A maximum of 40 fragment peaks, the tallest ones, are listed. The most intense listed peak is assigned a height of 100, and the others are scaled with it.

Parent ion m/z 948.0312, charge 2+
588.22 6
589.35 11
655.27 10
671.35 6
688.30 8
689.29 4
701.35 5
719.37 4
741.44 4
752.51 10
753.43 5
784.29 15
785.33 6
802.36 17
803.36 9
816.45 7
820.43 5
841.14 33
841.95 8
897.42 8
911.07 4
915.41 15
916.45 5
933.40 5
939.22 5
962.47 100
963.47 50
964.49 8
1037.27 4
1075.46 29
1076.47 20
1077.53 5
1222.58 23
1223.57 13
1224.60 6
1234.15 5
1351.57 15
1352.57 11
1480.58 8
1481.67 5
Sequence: TISLEEFLPIYSQVKK 99%
PTMs: none | Monoisotopic mass: 1894.0452 Da | Share of listed intensity explained: 78% | Backbone bonds with an ion: 9 of 15 | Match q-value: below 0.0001 | Protein match: Myosin light chain alkali (BEMITA_LOCUS13167, A0A9P0AHW2) | Residues: 31-46 | Species: Bemisia tabaci | Observed mass: 1894.048 Da | Residues the ladder does not order: S3-L4, P9-I10, S12-K16
Ion assignments:
- 589.35: y5
- 655.27: b6-H2O
- 752.51: y6
- 753.43: y6 isotope
- 802.36: b7-H2O
- 803.36: b7-H2O isotope
- 820.43: b7
- 841.14: y14++
- 897.42: y15++
- 915.41: b8-H2O
- 916.45: b8-H2O isotope
- 933.40: b8
- 962.47: y8
- 963.47: y8 isotope
- 1075.46: y9
- 1076.47: y9 isotope
- 1222.58: y10
- 1223.57: y10 isotope
- 1351.57: y11
- 1352.57: y11 isotope
- 1480.58: y12
- 1481.67: y12 isotope

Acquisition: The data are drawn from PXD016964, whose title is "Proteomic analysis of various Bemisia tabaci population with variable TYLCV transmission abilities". Sampled organism(s): Bemisia tabaci. Sample details: material: whole adult insects; medium: cotton seedlings. Proteins were digested with trypsin. These spectra were measured on LTQ Orbitrap Velos. The fragment scans are low resolution (about ±0.5 m/z).